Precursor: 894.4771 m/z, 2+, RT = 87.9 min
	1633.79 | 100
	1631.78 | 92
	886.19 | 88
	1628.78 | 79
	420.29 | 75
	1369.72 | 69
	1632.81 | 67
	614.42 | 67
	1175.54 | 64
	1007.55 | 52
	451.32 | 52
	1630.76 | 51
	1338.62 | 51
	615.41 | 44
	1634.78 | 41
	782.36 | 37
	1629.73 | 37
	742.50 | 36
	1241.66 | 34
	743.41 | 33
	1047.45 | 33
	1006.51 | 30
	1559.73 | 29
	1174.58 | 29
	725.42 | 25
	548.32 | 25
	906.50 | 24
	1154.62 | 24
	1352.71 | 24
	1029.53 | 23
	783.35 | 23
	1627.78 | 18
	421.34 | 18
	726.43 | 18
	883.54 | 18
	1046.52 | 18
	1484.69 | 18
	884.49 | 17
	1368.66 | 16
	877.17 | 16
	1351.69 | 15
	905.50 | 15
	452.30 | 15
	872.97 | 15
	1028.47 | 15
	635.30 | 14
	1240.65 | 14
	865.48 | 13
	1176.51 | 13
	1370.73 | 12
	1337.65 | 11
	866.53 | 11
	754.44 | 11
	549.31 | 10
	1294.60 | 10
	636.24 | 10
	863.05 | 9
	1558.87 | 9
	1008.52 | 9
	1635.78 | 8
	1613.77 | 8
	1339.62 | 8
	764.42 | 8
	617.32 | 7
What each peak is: y1 +K[TMTpro] at 451.32, y2 +Y at 614.42, y3 +Q at 742.50, y4 +Y at 905.50, y5 +T at 1006.51, y7 +SF at 1240.65, y8 +Q at 1368.66, b1 +[TMTpro]-D at 420.29, b2 +Q at 548.32, b3 +S at 635.30, b4 +F at 782.36, b5 +T at 883.54, b6 +Y at 1046.52, b7 +Q at 1174.58, b8 +Y at 1337.65, y3-NH3 at 725.42, y8-NH3 at 1351.69, b3-H2O at 617.32, b4-H2O at 764.42, b5-H2O at 865.48, b6-H2O at 1028.47, b6-NH3 at 1029.53, a4 at 754.44, b1 13C at 421.34, y1 13C at 452.30, b2 13C at 549.31, b4 13C at 783.35
Match: [TMTpro]-DQSFTYQYK[TMTpro]
Confidence in the match: confident, 99%
Other contenders: -
Molecular formula: C70[13C]14H124N14[15N]4O24 | Calculated monoisotopic mass: 1786.9387 Da | Precursor error: +0.5 ppm | Matched intensity: 34% | Backbone bonds with an ion: 8 of 8 | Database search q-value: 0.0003 | Neutral mass: 1786.940 Da

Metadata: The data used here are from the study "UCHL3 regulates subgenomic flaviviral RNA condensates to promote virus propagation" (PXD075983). Sample organism: Homo sapiens. Digestion was done with trypsin. Mass spectrometer: Q Exactive HF. Fragmentation method: CID. Fragment tolerance: 0.5 m/z.